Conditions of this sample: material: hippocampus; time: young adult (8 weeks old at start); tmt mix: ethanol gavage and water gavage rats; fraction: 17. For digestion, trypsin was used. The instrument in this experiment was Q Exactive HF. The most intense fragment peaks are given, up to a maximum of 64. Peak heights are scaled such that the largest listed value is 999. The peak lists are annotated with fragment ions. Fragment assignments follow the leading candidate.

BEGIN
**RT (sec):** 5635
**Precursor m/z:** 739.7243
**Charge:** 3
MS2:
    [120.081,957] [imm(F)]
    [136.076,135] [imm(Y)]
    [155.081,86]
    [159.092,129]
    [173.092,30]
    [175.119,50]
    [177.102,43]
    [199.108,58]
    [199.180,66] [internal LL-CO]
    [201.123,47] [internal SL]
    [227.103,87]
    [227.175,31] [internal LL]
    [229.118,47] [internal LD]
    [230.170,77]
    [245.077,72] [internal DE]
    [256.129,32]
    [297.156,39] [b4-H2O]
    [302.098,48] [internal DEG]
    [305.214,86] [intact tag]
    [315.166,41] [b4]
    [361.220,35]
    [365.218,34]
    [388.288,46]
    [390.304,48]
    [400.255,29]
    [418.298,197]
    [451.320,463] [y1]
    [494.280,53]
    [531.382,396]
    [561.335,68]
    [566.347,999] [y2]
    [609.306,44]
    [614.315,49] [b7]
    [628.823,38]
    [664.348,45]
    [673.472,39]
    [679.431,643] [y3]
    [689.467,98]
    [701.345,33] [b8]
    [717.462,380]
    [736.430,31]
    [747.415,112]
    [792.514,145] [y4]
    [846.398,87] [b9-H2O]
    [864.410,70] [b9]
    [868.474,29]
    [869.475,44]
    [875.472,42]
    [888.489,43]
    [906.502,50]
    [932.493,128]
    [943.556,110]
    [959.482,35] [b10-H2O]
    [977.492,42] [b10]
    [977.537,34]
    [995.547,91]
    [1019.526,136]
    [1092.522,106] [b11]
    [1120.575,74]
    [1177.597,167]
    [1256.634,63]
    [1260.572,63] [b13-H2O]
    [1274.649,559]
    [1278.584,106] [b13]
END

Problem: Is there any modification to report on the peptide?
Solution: The answer is yes: a TMTpro tag on K18.

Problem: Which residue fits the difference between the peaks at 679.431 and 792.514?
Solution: Between the peaks lies a gap of 113.083, matching leucine or isoleucine (L/I), for which the residue mass is 113.084.

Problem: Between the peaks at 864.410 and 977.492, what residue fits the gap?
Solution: Peak-to-peak difference 113.082; matches leucine or isoleucine (L/I), residue mass 113.084.

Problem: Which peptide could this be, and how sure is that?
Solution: LGGSLADSYLDEGFLLDK[+304.2071], 0.99

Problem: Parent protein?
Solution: T-complex protein 1 subunit beta (Cct2, Q5XIM9), residues 205 to 222.

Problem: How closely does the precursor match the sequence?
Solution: The error is -1.2 ppm, given a calculated m/z of 739.7252.

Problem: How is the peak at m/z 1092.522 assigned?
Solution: The ion observed at m/z 1092.522 is b11. It represents the first 11 residues (LGGSLADSYLD), charge 1+.

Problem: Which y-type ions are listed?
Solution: y1, y2, y3 and y4.